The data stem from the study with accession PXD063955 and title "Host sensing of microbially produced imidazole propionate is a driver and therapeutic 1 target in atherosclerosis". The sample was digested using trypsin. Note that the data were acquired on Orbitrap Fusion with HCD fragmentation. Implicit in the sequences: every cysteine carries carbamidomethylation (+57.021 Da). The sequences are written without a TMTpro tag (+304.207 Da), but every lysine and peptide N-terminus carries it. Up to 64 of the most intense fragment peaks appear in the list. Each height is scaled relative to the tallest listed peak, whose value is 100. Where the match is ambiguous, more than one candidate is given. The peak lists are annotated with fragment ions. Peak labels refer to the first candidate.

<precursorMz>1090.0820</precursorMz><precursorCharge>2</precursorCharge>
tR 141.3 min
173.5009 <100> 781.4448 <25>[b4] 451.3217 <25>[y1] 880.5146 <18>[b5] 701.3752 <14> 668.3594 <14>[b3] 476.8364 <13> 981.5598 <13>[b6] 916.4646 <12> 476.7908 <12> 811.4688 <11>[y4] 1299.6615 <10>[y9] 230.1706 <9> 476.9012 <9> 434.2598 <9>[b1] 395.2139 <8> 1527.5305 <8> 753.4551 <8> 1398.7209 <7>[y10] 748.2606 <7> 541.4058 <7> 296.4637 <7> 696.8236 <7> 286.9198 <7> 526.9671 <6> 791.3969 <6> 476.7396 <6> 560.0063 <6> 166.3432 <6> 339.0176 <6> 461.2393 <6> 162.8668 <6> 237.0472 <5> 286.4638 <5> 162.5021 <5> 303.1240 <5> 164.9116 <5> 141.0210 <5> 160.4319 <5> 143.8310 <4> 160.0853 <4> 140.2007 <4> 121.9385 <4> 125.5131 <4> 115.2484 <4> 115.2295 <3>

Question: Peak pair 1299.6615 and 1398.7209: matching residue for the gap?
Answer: They sit 99.0594 apart, and that matches valine (V) (residue mass 99.0684).

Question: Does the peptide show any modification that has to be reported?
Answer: The answer is no.

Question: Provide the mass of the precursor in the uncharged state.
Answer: The calculation (m/z − 1.00728) × 2 returns 2178.149 Da.

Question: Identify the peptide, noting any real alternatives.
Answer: ESFLVTGSQDCTVK (prob. 99%)

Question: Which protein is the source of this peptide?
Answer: Transducin beta-like protein 3 (Tbl3, Q8C4J7), residues 434 to 447.

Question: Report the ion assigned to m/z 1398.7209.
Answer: m/z 1398.7209 is y10: the last 10 residues (VTGSQDCTVK), charge 1+.

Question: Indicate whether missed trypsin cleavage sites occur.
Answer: No missed sites.